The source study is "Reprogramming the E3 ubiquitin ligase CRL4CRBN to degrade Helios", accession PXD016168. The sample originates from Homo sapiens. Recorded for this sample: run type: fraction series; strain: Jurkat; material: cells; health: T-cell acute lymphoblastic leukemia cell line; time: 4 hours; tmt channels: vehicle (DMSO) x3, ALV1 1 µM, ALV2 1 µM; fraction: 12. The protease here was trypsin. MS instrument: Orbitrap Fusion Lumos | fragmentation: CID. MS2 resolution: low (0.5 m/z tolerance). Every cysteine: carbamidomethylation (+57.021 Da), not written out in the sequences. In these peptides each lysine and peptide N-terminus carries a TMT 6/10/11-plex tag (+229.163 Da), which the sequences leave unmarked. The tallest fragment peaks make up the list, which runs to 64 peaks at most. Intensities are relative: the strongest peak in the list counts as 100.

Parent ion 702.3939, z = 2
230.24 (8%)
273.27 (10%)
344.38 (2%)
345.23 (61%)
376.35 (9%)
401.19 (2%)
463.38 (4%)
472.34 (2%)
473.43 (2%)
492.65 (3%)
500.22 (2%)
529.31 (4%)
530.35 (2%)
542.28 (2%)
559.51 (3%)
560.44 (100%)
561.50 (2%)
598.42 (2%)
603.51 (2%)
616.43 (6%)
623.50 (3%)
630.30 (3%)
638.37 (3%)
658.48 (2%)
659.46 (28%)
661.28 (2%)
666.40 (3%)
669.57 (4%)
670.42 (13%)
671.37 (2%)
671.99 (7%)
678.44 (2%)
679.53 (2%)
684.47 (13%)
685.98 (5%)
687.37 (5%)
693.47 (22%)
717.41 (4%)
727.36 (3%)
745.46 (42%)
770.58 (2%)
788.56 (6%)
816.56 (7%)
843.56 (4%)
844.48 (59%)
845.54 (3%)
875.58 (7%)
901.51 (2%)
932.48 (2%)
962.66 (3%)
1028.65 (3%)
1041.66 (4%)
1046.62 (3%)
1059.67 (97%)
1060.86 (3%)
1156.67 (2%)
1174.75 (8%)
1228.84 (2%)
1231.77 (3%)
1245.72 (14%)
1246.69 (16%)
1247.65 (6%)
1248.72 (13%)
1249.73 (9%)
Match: DPSSEVPSK
Reliability: 99%
Chemical formula: C55[13C]8H104N12[15N]2O21
Matched intensity: 72%
Bonds covered: 8 of 8
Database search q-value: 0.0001
Protein match: Structural maintenance of chromosomes protein 5 (SMC5, Q8IY18)
Position in protein: 23-31
Species: Homo sapiens
Neutral mass: 1402.773 Da
Marked peaks:
230.24 (8%) unassigned
273.27 (10%) unassigned
344.38 (2%) unassigned
345.23 (61%) b1
376.35 (9%) y1
401.19 (2%) unassigned
463.38 (4%) y2
472.34 (2%) unassigned
473.43 (2%) unassigned
492.65 (3%) unassigned
500.22 (2%) unassigned
529.31 (4%) b3
530.35 (2%) b3 13C
542.28 (2%) unassigned
559.51 (3%) unassigned
560.44 (100%) y3
561.50 (2%) y3 13C
598.42 (2%) b4-H2O
603.51 (2%) unassigned
616.43 (6%) b4
623.50 (3%) unassigned
630.30 (3%) unassigned
638.37 (3%) unassigned
658.48 (2%) unassigned
659.46 (28%) y4
661.28 (2%) unassigned
666.40 (3%) unassigned
669.57 (4%) unassigned
670.42 (13%) unassigned
671.37 (2%) unassigned
671.99 (7%) unassigned
678.44 (2%) unassigned
679.53 (2%) unassigned
684.47 (13%) unassigned
685.98 (5%) unassigned
687.37 (5%) unassigned
693.47 (22%) parent-H2O^2
717.41 (4%) a5
727.36 (3%) b5-H2O
745.46 (42%) b5
770.58 (2%) y5-H2O
788.56 (6%) y5
816.56 (7%) a6
843.56 (4%) unassigned
844.48 (59%) b6
845.54 (3%) b6 13C
875.58 (7%) y6
901.51 (2%) unassigned
932.48 (2%) unassigned
962.66 (3%) y7
1028.65 (3%) b8
1041.66 (4%) y8-H2O
1046.62 (3%) unassigned
1059.67 (97%) y8
1060.86 (3%) y8 13C
1156.67 (2%) unassigned
1174.75 (8%) unassigned
1228.84 (2%) unassigned
1231.77 (3%) unassigned
1245.72 (14%) unassigned
1246.69 (16%) unassigned
1247.65 (6%) unassigned
1248.72 (13%) unassigned
1249.73 (9%) unassigned